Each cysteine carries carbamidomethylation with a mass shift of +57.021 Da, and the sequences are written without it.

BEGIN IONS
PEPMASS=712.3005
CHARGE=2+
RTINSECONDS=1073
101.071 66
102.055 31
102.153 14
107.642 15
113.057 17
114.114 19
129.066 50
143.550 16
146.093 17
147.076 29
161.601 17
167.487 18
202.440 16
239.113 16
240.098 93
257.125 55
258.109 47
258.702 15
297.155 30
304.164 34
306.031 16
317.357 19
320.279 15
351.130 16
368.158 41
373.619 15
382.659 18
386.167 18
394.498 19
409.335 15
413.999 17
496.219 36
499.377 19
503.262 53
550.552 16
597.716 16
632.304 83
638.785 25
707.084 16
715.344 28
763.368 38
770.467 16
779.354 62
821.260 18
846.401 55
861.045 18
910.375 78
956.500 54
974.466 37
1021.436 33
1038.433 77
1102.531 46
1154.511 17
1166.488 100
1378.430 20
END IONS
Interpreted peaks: 304.164 = y2 +ER, 503.262 = y4 +AQ, 632.304 = y5 +E, 910.375 = y7 +MM[Oxidation], 1038.433 = y8 +Q, 1166.488 = y9 +Q, 258.109 = b2 +EQ, 386.167 = b3 +Q, 638.785 = y10-H2O++, 240.098 = b2-H2O, 368.158 = b3-H2O, 496.219 = b4-H2O, 102.055 = a1, 257.125 = int(QQ), 101.071 = Imm-Q
Call: EQQQMM[Oxidation]EAQER (confidence 60%); EQQQM[Oxidation]MEAQER (confidence 35%)
The doubt is over which residue is modified.
Precursor neutral mass: 1422.586 Da

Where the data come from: Sampled organism(s): Homo sapiens. Proteolytic enzyme: trypsin. Dissociation method: HCD.